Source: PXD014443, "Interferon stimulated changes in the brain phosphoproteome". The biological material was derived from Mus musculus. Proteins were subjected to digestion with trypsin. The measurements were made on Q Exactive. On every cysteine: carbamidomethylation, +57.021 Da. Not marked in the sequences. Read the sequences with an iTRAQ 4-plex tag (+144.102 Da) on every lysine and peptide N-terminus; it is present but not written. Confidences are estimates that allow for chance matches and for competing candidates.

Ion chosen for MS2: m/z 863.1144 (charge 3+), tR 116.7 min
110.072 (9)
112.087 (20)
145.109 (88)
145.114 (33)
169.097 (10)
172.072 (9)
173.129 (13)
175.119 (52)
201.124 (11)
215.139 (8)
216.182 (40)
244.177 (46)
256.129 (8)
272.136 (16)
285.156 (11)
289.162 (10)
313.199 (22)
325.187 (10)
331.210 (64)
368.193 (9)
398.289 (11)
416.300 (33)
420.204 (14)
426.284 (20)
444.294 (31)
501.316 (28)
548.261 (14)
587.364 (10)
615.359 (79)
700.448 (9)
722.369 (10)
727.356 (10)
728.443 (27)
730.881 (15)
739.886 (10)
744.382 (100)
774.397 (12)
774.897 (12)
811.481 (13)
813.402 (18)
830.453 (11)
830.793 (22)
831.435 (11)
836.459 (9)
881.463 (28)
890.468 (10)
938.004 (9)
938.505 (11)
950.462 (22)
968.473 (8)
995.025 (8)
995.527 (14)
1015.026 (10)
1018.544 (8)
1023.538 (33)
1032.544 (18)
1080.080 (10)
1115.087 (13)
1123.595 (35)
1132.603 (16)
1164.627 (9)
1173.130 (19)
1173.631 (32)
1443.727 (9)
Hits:
* VSIGNITLSPAVSRHS(+79.97)PVQMNR [55%]
* VSIGNITLS(+79.97)PAVSRHSPVQMNR [35%]
* VSIGNITLSPAVS(+79.97)RHSPVQMNR [5%]
Too few site-determining ions to place the modification firmly.
Protein's organism: Mus musculus; Observed mass: 2586.321 Da
Assigned peaks for the first candidate: Imm-H 110.072; Imm-R-NH3 112.087; tag ion 145.109; PA internal 169.097; GN internal 172.072; SI-CO internal 173.129; y1 175.119; SI internal 201.124; IT internal 215.139; a1 216.182; b1 244.177; SPA internal 256.129; y2-NH3 272.136; IGN internal 285.156; y2 289.162; b2-H2O 313.199; PVQ internal 325.187; b2 331.210; a3 416.300; y3 420.204; b3-H2O 426.284; b3 444.294; b4 501.316; y4 548.261; a5 587.364; b5 615.359; a6 700.448; y6-NH3 727.356; b6 728.443; y13-H3PO4 2+ 730.881; y6 744.382; y14-H3PO4 2+ 774.397; y14-H3PO4 2+ 13C 774.897; b7-H2O 811.481; y7-H3PO4 813.402; precursor-H3PO4 3+ 830.453; precursor-H3PO4 3+ 13C 830.793; y16-H3PO4 2+ 881.463; y17-H3PO4 2+ 938.004; y17-H3PO4 2+ 13C 938.505; y8-H3PO4 950.462; y18-H3PO4 2+ 995.025; y18-H3PO4 2+ 13C 995.527; y19-H3PO4 2+ 1023.538; y20-H3PO4 2+ 1080.080; y21-H3PO4 2+ 1123.595